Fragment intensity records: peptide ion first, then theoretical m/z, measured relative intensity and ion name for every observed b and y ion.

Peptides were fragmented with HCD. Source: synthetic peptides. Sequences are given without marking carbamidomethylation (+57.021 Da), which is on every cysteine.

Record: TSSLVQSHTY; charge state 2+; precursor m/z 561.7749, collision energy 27
182.081 6 y1,
189.087 48 b2,
276.119 16 b3,
283.129 9 y2,
367.677 8 y6(2+),
389.203 15 b4,
420.188 17 y3,
424.219 4 y7(2+),
467.735 6 y8(2+),
471.238 2 b9(2+),
488.271 9 b5,
507.220 31 y4,
511.251 3 y9(2+),
616.330 2 b6,
635.278 67 y5,
703.362 1 b7,
734.347 100 y6,
840.421 3 b8,
847.431 32 y7,
934.463 93 y8,
941.469 2 b9,
1021.495 13 y9

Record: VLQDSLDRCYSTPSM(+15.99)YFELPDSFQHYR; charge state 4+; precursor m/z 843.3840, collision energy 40
175.119 32 y1,
213.160 21 b2,
238.124 3 y3(2+),
338.182 15 y2,
341.218 3 b3,
375.688 3 y5(2+),
419.204 6 y6(2+),
475.241 18 y3,
476.717 4 y7(2+),
525.244 22 y8(2+),
581.786 4 y9(2+),
603.300 12 y4,
750.368 10 y5,
837.400 56 y6,
927.489 4 b8,
952.427 18 y7,
1049.480 100 y8,
1162.564 18 y9,
1291.607 18 y10,
1337.615 4 b11,
1438.663 15 b12,
1438.675 15 y11,
1601.738 5 y12

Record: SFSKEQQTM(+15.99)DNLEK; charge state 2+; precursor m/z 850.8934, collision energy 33
147.113 76 y1,
235.108 84 b2,
276.155 77 y2,
322.140 36 b3,
389.239 39 y3,
450.235 28 b4,
503.282 88 y4,
579.277 93 b5,
599.756 6 b10(2+),
618.309 46 y5,
656.777 11 b11(2+),
690.327 68 y11(2+),
707.336 47 b6,
713.319 12 b12(2+),
733.843 100 y12(2+),
765.345 35 y6,
777.841 3 b13(2+),
807.377 18 y13(2+),
835.394 37 b7,
866.392 68 y7,
936.442 14 b8,
994.451 44 y8,
1083.478 6 b9,
1122.510 48 y9,
1198.505 21 b10,
1251.552 84 y10,
1312.547 13 b11,
1379.647 12 y11,
1425.631 9 b12,
1466.679 20 y12,
1554.674 7 b13

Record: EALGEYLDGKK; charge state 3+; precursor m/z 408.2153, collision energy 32
147.113 36 y1,
166.618 7 y3(2+),
201.087 9 b2,
224.132 4 y4(2+),
275.208 11 y2,
280.674 3 y5(2+),
332.229 68 y3,
362.205 28 y6(2+),
426.727 3 y7(2+),
447.256 100 y4,
455.237 46 y8(2+),
500.235 2 b5,
511.779 5 y9(2+),
560.340 74 y5,
723.404 87 y6,
852.446 6 y7,
909.468 34 y8

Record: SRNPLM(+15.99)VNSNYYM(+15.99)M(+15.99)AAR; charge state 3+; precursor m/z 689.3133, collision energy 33
175.119 26 y1,
244.140 5 b2,
246.156 17 y2,
284.664 21 b5(2+),
306.136 5 y5(2+),
317.193 18 y3,
358.181 92 b6(2+),
358.183 92 b3,
387.667 14 y6(2+),
407.716 11 b7(2+),
455.236 3 b4,
464.229 26 y4,
464.737 4 b8(2+),
469.199 6 y7(2+),
508.253 9 b9(2+),
568.320 76 b5,
611.264 55 y5,
646.806 10 b11(2+),
715.356 100 b6,
774.327 69 y6,
814.424 41 b7,
928.467 23 b8,
937.391 26 y7,
1015.499 6 b9,
1051.434 18 y8,
1129.542 15 b10,
1138.466 18 y9,
1252.509 9 y10

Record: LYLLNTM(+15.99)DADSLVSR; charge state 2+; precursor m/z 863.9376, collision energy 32
175.119 6 y1,
262.151 18 y2,
277.155 100 b2,
361.219 9 y3,
390.239 44 b3,
474.303 4 y4,
503.323 3 b4,
505.235 1 y9(2+),
555.758 4 y10(2+),
561.336 24 y5,
612.780 2 y11(2+),
617.366 1 b5,
669.322 2 y12(2+),
676.362 12 y6,
718.413 1 b6,
725.864 2 y13(2+),
747.400 17 y7,
807.396 1 y14(2+),
862.427 22 y8,
1009.462 16 y9,
1110.510 19 y10,
1224.552 33 y11,
1337.637 15 y12,
1450.721 5 y13

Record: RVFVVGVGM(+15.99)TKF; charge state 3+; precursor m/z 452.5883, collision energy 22
166.086 25 y1,
251.660 2 b4(2+),
294.181 3 y2,
300.147 6 y5(2+),
301.195 8 b5(2+),
329.705 13 b6(2+),
349.681 10 y6(2+),
378.191 13 y7(2+),
395.229 4 y3,
403.245 15 b3,
407.750 1 b8(2+),
427.726 11 y8(2+),
481.268 1 b9(2+),
502.314 100 b4,
542.264 5 y4,
595.839 3 b11(2+),
599.286 65 y5,
601.382 29 b5,
658.404 54 b6,
698.354 9 y6,
755.376 72 y7,
814.493 1 b8,
854.444 6 y8,
961.529 1 b9,
1062.576 4 b10

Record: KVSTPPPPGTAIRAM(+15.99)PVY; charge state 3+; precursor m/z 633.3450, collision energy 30
182.081 59 y1,
228.171 4 b2,
257.155 20 b5(2+),
281.150 2 y2,
305.682 53 b6(2+),
354.208 23 b7(2+),
378.202 16 y3,
402.734 4 b8(2+),
416.250 31 b4,
431.245 3 b9(2+),
481.769 4 b10(2+),
513.303 62 b5,
610.356 19 b6,
644.840 5 y12(2+),
687.399 6 b14(2+),
693.366 3 y13(2+),
707.409 6 b7,
741.892 3 y14(2+),
760.916 100 b15(2+),
858.977 34 b17(2+),
861.483 6 b9,
865.460 6 y7,
936.497 6 y8,
962.531 3 b10,
1094.566 7 y10,
1191.619 15 y11

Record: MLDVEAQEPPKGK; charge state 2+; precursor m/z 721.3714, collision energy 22
147.113 9 y1,
204.134 31 y2,
245.132 20 b2,
360.159 36 b3,
459.227 18 b4,
526.335 100 y5,
541.796 18 y10(2+),
588.270 16 b5,
599.309 37 y11(2+),
655.377 16 y6,
655.851 16 y12(2+),
659.307 16 b6,
783.436 20 y7,
787.365 17 b7,
854.473 39 y8,
916.408 55 b8,
983.516 46 y9,
1082.584 14 y10,
1197.611 37 y11,
1238.609 10 b11